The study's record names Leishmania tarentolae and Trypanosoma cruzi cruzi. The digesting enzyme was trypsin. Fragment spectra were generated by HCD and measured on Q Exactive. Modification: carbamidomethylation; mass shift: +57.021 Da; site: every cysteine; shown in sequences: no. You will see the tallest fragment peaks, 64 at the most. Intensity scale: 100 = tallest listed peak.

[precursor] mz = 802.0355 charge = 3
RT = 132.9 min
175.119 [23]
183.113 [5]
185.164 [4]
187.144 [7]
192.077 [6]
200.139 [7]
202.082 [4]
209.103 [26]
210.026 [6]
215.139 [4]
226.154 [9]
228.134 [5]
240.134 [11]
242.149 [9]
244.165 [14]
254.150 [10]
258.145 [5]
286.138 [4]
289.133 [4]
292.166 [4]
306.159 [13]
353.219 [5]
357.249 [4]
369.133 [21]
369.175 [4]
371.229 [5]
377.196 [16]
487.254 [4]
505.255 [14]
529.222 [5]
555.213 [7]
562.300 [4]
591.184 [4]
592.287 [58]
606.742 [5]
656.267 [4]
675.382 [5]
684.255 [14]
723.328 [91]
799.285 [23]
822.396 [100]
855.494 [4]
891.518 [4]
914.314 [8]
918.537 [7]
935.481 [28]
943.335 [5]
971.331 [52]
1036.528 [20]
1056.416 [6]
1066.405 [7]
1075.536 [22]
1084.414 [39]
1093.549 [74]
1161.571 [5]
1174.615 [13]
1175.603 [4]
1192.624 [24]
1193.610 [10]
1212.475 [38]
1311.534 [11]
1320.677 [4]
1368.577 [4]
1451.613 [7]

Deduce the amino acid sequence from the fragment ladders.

Given a precursor m/z of 802.0355 and a charge of 3+, the neutral mass equals 2403.085 Da.

Reading from the C-terminal end, the y series starts at water plus a proton (19.018):
y1 175.119: +156.101 = R
y2 306.159: +131.040 = M
y3 377.196: +71.037 = A
y4 505.255: +128.059 = Q
y5 592.287: +87.032 = S
y6 723.328: +131.041 = M
y7 822.396: +99.068 = V
y8 935.481: +113.085 = L/I
y9 1036.528: +101.047 = T
y10 1093.549: +57.021 = G
y11 1192.624: +99.075 = V
y12 1320.677: +128.053 = Q
Mass difference, last y ion to MH+: 1083.41 = an unread stretch

b ladder, read from the N-terminal end, beginning with a proton (1.007):
b2 209.103: +208.096 = a gap, perhaps A + H
b3 369.133: +160.030 = C(+57.02)
b4 555.213: +186.080 = W
b5 684.255: +129.042 = E
b6 799.285: +115.030 = D
b7 914.314: +115.029 = a gap consistent with D
b8 971.331: +57.017 = G
b9 1084.414: +113.083 = L/I
b10 1212.475: +128.061 = Q
b11 1311.534: +99.059 = V

Together the steps give [208.096 Da]CWED[115.029 Da]GLQVGTLVMSQAMR, with each open stretch written as its mass. L stands for leucine or isoleucine, which have the same mass.

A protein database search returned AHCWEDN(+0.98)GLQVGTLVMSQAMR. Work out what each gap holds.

208.096 Da is AH, whose residues add up to 208.096.
115.029 Da is N(+0.98), whose residues add up to 115.027.
Peptide mass: 2403.077 Da (calculated).

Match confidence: 0.99
Matched peaks: y1 (175.119); int(TL-CO) (187.144); int(QV-CO) (200.139); b2 (209.103); int(TL) (215.139); int(QV) (228.134); int(VGT-H2O) (240.134); int(LQ) (242.149); int(VGT) (258.145); int(N(+0.98)GL) (286.138); y2-NH3 (289.133); y2 (306.159); b3 (369.133); int(VGTL) (371.229); y3 (377.196); y4 (505.255); b4 (555.213); int(CWED) (591.184); y5 (592.287); b10²⁺ (606.742); b5 (684.255); y6 (723.328); b6 (799.285); y7 (822.396); b7 (914.314); y8 (935.481); a8 (943.335); b8 (971.331); y9 (1036.528); a9 (1056.416); b9-H2O (1066.405); y10-H2O (1075.536); b9 (1084.414); y10 (1093.549); y11-H2O (1174.615); y11 (1192.624); b10 (1212.475); b11 (1311.534); y12 (1320.677); b13-H2O (1451.613)